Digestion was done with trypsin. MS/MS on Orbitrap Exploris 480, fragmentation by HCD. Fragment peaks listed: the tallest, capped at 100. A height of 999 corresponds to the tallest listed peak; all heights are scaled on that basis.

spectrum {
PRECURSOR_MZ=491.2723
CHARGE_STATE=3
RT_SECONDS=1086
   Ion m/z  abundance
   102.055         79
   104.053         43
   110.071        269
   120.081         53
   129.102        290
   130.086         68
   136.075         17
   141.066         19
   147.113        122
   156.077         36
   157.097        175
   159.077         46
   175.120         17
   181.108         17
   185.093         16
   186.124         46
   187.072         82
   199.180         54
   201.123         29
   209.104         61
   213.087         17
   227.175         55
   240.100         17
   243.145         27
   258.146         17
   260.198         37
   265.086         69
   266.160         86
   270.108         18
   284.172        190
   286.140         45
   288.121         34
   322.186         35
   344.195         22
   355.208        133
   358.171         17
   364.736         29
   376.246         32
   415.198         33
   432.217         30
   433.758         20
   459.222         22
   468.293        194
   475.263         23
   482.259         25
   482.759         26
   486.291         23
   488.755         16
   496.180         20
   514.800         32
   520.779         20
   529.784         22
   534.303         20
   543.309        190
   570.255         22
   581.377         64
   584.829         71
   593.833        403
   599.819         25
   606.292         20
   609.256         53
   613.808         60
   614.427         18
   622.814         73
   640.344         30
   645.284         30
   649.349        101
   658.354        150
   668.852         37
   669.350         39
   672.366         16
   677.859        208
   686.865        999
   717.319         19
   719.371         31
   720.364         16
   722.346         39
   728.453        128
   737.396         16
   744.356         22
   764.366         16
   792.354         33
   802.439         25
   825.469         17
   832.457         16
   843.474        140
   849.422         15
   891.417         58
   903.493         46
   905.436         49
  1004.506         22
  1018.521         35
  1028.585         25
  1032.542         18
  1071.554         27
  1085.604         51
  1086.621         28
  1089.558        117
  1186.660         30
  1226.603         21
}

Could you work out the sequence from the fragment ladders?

Neutral precursor mass: 1470.795 Da, from m/z 491.2723 at charge 3+.

y ladder from the C-terminus, baseline water + proton = 19.018:
y1 147.113: +128.095 = K
y2 284.172: +137.059 = H
y3 355.208: +71.036 = A
y4 468.293: +113.085 = L/I
y5 581.377: +113.084 = L/I
y7 843.474: +262.097 = a gap, perhaps D + F, or M + M
y9 1028.585: +185.111 = a gap, perhaps G + K
y10 1085.604: +57.019 = G
y11 1186.660: +101.056 = T
Last y -> MH+ (whole peptide): 285.14 = a gap, perhaps E + R, or V + W

b series, read from the N-terminus, starting from a proton (1.007):
b? 157.097: +156.090 = a gap, perhaps R, or G + V
b? 286.140: +129.043 = E
b? 744.356: +458.216 = an open gap
b? 891.417: +147.061 = F
b? 1004.506: +113.089 = L/I

Given the precursor mass, the b ion at 744.356 and the y ion at 843.474 break bonds that are 115.02 apart: D

Result: {156.090}ETG{185.111}DFLLAHK, incomplete where a mass is shown. L stands for leucine or isoleucine, which have the same mass.

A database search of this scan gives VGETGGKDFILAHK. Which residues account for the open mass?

156.090: VG, 156.090 by calculation
185.111: GK, 185.116 by calculation
The peptide's calculated mass is 1470.783 Da.

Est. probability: 90%
Annotated peaks: 147.11 y1; 284.17 y2; 355.21 y3; 468.29 y4; 581.38 y5; 843.47 y7; 486.29 y8^2+; 1028.59 y9; 514.80 y9^2+; 1085.60 y10; 543.31 y10^2+; 1186.66 y11; 593.83 y11^2+; 658.35 y12^2+; 686.87 y13^2+; 157.10 b2; 286.14 b3; 744.36 b8; 891.42 b9; 1004.51 b10; 130.09 y1-17; 266.16 y2-18; 825.47 y7-18; 534.30 y10-18^2+; 584.83 y11-18^2+; 649.35 y12-18^2+; 677.86 y13-18^2+; 129.10 a2; 258.15 a3; 141.07 int TG-18; 159.08 int TG; 181.11 int AH-28; 186.12 int GK; 187.07 int GE; 199.18 int IL-28; 209.10 int AH; 227.18 int IL; 243.15 int GGK; 270.11 int GET-18; 288.12 int GET; 322.19 int LAH; 344.20 int TGGK; 358.17 int GGKD; 102.06 immonium E; 110.07 immonium H; 120.08 immonium F